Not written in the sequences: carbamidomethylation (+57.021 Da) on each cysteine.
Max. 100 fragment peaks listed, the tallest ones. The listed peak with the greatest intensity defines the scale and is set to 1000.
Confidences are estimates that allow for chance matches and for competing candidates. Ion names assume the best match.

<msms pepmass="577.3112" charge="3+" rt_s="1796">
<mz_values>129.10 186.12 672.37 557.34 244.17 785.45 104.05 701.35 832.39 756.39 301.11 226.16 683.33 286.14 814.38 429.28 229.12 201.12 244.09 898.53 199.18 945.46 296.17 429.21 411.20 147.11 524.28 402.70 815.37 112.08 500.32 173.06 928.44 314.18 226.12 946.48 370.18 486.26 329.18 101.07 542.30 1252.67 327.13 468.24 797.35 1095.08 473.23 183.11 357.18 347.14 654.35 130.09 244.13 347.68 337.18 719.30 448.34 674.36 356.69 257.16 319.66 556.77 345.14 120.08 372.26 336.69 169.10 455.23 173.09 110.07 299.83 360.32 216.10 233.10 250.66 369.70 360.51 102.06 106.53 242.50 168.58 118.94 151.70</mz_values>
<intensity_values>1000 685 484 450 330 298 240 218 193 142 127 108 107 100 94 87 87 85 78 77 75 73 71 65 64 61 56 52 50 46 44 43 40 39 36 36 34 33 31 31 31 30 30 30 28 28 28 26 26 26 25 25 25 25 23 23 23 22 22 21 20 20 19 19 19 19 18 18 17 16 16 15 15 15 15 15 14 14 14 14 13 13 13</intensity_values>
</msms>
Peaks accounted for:
  102.06 imm(E)
  104.05 imm(M)
  129.10 y1-H2O
  130.09 y1-NH3
  147.11 y1
  173.06 internal DG
  186.12 internal GK
  201.12 a2
  216.10 internal NT
  226.16 y2-H2O
  229.12 b2
  233.10 internal TM
  244.09 internal EN
  244.13 internal DK
  244.17 y2
  250.66 y5++
  257.16 internal AGK
  286.14 internal IDG
  301.11 internal DGAG
  314.18 internal GAGK
  327.13 internal ENT-H2O
  336.69 y7++
  345.14 internal ENT
  347.14 internal NTM
  357.18 internal IDGA
  372.26 y3
  429.28 y4
  468.24 b4-H2O
  473.23 b8++
  486.26 b4
  500.32 y5
  557.34 y6
  654.35 y7-H2O
  672.37 y7
  683.33 b6-H2O
  701.35 b6
  785.45 y8
  814.38 b7-H2O
  815.37 b7-NH3
  832.39 b7
  898.53 y9
  928.44 b8-NH3
  945.46 b8
Candidate sequences:
* IDKENTMIIDGAGKPK (prob. 99%)
Mass error: +2.2 ppm; Intensity explained: 81%; Backbone bonds with an ion: 12 of 15; Residues whose order the peaks leave open: I1-D2, K3-E4, N5-T6

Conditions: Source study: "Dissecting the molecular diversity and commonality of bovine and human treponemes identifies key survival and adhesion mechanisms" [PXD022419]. Experimental condition: organism: Treponema pedis; material: cell pellet. The peptides result from digestion with trypsin. Which instrument? Q Exactive.